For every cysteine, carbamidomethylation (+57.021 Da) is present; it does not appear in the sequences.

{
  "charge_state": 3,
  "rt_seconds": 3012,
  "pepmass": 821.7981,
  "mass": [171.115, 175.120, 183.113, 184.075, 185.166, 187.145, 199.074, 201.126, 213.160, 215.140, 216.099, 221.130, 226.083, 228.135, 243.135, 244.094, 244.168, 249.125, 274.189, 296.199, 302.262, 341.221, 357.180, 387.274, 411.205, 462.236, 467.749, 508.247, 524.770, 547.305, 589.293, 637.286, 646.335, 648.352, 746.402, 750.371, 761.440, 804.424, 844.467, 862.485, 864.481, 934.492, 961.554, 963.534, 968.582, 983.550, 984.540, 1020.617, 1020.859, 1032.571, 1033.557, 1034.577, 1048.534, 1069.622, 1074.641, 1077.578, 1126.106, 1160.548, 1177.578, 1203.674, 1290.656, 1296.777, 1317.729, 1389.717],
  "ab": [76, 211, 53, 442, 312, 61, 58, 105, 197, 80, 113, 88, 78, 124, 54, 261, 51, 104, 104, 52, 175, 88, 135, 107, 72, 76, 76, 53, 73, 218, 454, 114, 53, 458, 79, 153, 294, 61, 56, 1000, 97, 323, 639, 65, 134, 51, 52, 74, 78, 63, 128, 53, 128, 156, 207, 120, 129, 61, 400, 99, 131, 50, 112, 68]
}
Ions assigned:
y1 175.12
y2 274.19
y3 387.27
y4 547.31
y5 648.35
y6 761.44
y7 862.49
y8 961.55
y9 1074.64
y10 1203.67
y11 1317.73
y19²⁺ 1077.58
y20²⁺ 1126.11
b2 213.16
b10 1033.56
b13 1389.72
y7-H2O 844.47
a2 185.17
internal VT-H2O 183.11
internal TL-CO 187.15
internal VT 201.13
internal TL 215.14
internal NE-CO 216.10
internal NE-H2O 226.08
internal LN 228.14
internal EL 243.14
internal NE 244.09
internal LNE 357.18
internal PPPSEE 637.29
Suggested sequence: VLPPPSEELALNELVTLTCLVR
How sure: 99%
Other possibilities: none
Formula: C110H187N27O34S; Monoisotopic mass: 2462.3454 Da; Matched intensity: 57%; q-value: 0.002; Precursor neutral mass: 2462.372 Da; Termini: one end was not made by the enzyme; Order not fixed by the main ion series: V1-L2, P4-A10

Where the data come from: The sample comes from Equus caballus. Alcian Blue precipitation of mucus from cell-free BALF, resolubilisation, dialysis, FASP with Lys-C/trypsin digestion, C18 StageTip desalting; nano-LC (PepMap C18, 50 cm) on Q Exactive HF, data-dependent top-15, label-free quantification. Sample details: material: airway mucus from bronchoalveolar lavage fluid; extract: Alcian Blue precipitated mucus pellet, FASP tryptic digest. Digestion: trypsin. Instrument and fragmentation method: Q Exactive HF, HCD.